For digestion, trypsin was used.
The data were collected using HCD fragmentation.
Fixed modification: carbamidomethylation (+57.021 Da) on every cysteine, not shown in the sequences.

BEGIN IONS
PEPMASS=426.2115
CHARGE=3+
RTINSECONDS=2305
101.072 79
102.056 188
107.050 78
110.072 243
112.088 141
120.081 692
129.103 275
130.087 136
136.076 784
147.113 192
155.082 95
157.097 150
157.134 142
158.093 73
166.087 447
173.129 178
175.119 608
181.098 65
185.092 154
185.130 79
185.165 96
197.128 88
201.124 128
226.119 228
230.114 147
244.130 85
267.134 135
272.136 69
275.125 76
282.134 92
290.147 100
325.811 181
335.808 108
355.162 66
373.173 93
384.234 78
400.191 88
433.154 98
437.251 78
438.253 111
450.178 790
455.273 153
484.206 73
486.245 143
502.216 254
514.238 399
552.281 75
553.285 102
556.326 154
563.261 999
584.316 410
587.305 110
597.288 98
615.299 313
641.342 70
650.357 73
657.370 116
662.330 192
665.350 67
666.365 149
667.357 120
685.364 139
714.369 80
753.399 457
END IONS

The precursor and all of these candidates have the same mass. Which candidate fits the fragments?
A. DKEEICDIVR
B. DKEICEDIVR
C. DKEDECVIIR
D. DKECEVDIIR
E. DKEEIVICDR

The answer is DKEEIVICDR, option E. Matched b and y ions per candidate: 6 for A, 4 for B, 3 for C, 3 for D and 11 for E.

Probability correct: 99%
Fragment assignments:
* 175.119 = y1
* 290.147 = y2
* 450.178 = y3
* 563.261 = y4
* 282.134 = y4++
* 662.330 = y5
* 244.130 = b2
* 373.173 = b3
* 502.216 = b4
* 615.299 = b5
* 714.369 = b6
* 158.093 = y1-NH3
* 272.136 = y2-H2O
* 433.154 = y3-NH3
* 226.119 = b2-H2O
* 355.162 = b3-H2O
* 484.206 = b4-H2O
* 597.288 = b5-H2O
* 587.305 = a5
* 102.056 = immonium E
* 112.088 = immonium R-NH3